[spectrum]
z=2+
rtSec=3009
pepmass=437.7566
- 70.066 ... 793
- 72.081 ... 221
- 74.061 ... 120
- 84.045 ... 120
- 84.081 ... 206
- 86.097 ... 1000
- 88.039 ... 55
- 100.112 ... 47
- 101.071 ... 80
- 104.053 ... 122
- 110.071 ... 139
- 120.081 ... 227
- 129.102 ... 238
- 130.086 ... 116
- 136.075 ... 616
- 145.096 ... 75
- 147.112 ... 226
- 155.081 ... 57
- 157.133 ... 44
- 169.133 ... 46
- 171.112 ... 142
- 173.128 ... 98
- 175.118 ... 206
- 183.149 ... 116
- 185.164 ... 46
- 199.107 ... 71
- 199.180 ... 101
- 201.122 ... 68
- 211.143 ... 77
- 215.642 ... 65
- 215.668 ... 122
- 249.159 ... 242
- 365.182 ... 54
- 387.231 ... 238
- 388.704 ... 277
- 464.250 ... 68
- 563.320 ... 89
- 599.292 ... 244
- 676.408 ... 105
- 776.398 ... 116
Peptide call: TPLVVSMK [0.99]
Calculated monoisotopic mass: 873.4994 Da
Precursor mass error: -0.8 ppm
Observed mass: 873.499 Da
Peak labels:
70.07,immonium P
72.08,immonium V
74.06,a1
84.08,immonium K-NH3
86.10,immonium L/I
104.05,immonium M
129.10,y1-H2O
130.09,y1-NH3
147.11,y1
171.11,a2
183.15,internal PL-CO
199.11,b2
211.14,internal PL
365.18,y3
387.23,y7++
464.25,y4
563.32,y5
676.41,y6

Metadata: The protease used was trypsin. Acquired on Q Exactive HF-X with HCD.